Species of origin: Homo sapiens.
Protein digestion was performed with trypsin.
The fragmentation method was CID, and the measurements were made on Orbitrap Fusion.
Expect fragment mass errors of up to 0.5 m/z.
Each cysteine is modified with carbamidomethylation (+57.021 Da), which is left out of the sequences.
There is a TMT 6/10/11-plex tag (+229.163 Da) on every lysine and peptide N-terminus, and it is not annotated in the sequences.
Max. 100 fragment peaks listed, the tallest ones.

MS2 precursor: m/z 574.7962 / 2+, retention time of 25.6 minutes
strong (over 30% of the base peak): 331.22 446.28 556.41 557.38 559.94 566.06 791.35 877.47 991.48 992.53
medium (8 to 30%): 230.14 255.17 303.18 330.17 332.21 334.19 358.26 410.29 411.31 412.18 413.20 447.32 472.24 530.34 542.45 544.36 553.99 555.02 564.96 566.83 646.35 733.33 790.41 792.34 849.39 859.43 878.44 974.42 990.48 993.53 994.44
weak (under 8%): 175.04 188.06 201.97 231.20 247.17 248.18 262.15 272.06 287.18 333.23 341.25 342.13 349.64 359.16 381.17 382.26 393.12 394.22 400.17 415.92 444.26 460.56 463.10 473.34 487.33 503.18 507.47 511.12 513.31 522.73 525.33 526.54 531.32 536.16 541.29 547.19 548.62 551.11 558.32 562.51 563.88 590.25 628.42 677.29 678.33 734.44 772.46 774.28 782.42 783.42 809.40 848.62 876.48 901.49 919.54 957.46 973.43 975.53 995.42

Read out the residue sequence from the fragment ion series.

The precursor's neutral mass is 1147.578 Da, given m/z 574.7962 and charge 2+.

Stepping through the y ions from the C-terminus, beginning from water plus a proton (19.018):
y1 175.04: +156.02 = R
y2 272.06: +97.02 = P
y ion 590.25: +318.19 = an open gap
y ion 677.29: +87.04 = S
y ion 791.35: +114.06 = N
The whole peptide (MH+) lies 357.24 above the last y ion, matching Q with the terminal +229.16

b series, N-terminal end first, starting from the mass of a proton (1.007):
b1 358.26: +357.25 = Q with the terminal +229.16
b2 472.24: +113.98 = N
b4 646.35: +174.11 = maybe S + S
b5 733.33: +86.98 = S
b6 790.41: +57.08 = G
b7 877.47: +87.06 = S
b8 974.42: +96.95 = P
Taking water and the last b ion from MH+ leaves 156.15 = R

From b 646.35, y 590.25 and the neutral mass: 87.01 = S

Result: QNSSSGSPR, 1147.578 Da (calculated).

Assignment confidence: secure, 99%
Explained peaks: 175.04: y1 +R, 272.06: y2 +P, 590.25: y6, 677.29: y7 +S, 791.35: y8 +N, 358.26: b1 +Q, 472.24: b2 +N, 646.35: b4 +SS, 733.33: b5 +S, 790.41: b6 +G, 877.47: b7 +S, 974.42: b8 +P, 255.17: y2-NH3, 341.25: y3-H2O, 541.29: b3-H2O, 542.45: b3-NH3, 628.42: b4-H2O, 772.46: b6-H2O, 859.43: b7-H2O, 957.46: b8-NH3, 330.17: a1, 444.26: a2, 566.06: parent-H2O(2+), 473.34: b2 isotope, 734.44: b5 isotope, 792.34: y8 isotope, 878.44: b7 isotope, 975.53: b8 isotope